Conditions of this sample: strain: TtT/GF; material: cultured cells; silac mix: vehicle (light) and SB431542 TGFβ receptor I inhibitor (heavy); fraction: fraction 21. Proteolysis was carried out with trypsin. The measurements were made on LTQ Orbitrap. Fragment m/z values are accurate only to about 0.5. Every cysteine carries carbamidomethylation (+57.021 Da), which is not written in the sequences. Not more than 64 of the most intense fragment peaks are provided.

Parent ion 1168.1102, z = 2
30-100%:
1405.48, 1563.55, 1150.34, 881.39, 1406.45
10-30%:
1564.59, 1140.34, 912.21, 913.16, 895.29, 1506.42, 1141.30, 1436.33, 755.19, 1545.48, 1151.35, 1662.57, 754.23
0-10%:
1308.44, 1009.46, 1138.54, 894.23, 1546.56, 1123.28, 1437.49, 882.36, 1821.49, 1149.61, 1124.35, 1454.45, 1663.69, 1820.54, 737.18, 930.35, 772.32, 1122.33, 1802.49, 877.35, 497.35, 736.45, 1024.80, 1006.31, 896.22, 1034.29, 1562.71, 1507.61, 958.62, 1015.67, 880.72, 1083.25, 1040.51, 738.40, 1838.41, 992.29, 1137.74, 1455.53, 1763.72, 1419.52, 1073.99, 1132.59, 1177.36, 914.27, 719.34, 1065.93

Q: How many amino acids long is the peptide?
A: 23 residues long.

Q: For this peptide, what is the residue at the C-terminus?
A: Lysine, written K.

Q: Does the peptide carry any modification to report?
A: Yes. Reportable: a heavy SILAC label on K23.

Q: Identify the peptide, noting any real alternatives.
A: WTNLGTVGTPMPAQPSTVSSGLK(+6.02)
Confidence: very high

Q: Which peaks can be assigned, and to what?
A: 1405.48 y14; 1563.55 y16; 881.39 y9; 1406.45 y14 iso1; 1564.59 y16 iso1; 1140.34 b11-H2O; 912.21 b9-H2O; 1506.42 y15; 1436.33 b14-H2O; 755.19 b7-NH3; 1545.48 y16-H2O; 1662.57 y17; 754.23 b7-H2O; 1308.44 y13; 1009.46 y10; 1546.56 y16-H2O iso1; 882.36 y9 iso1; 1454.45 b14; 1663.69 y17 iso1; 930.35 b9; 772.32 b7; 1507.61 y15 iso1; 992.29 y10-NH3; 1455.53 b14 iso1; 1763.72 y18; 1177.36 y12